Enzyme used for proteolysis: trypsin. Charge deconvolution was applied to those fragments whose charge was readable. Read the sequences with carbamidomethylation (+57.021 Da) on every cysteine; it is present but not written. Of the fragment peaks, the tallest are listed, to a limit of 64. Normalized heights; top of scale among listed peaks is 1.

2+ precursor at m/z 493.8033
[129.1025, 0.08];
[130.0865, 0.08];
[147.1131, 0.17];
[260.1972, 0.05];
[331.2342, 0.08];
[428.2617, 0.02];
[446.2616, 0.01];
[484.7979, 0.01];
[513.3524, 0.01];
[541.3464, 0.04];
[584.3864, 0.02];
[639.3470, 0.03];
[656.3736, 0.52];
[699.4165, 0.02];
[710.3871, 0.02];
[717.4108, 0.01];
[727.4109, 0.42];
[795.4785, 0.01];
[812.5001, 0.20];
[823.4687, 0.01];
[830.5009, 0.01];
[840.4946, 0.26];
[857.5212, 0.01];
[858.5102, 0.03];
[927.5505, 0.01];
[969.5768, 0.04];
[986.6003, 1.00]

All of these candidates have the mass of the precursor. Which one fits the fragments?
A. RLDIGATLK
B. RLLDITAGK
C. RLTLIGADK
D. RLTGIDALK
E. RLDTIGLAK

Option: D; peptide: RLTGIDALK. Ion types: b and y; matched: 6 for A, 4 for B, 4 for C, 11 for D and 6 for E.

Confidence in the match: secure, 99%
Matched peaks:
* 129.10 = y(1)-H2O
* 130.09 = y(1)-NH3
* 147.11 = y(1)
* 260.20 = y(2)
* 331.23 = y(3)
* 428.26 = b(4)
* 446.26 = y(4)
* 484.80 = precursor-H2O++
* 513.35 = a(5)
* 541.35 = b(5)
* 639.35 = b(6)-NH3
* 656.37 = b(6)
* 699.42 = a(7)
* 710.39 = b(7)-NH3
* 717.41 = y(7)
* 727.41 = b(7)
* 812.50 = a(8)
* 823.47 = b(8)-NH3
* 830.50 = y(8)
* 840.49 = b(8)
* 986.60 = precursor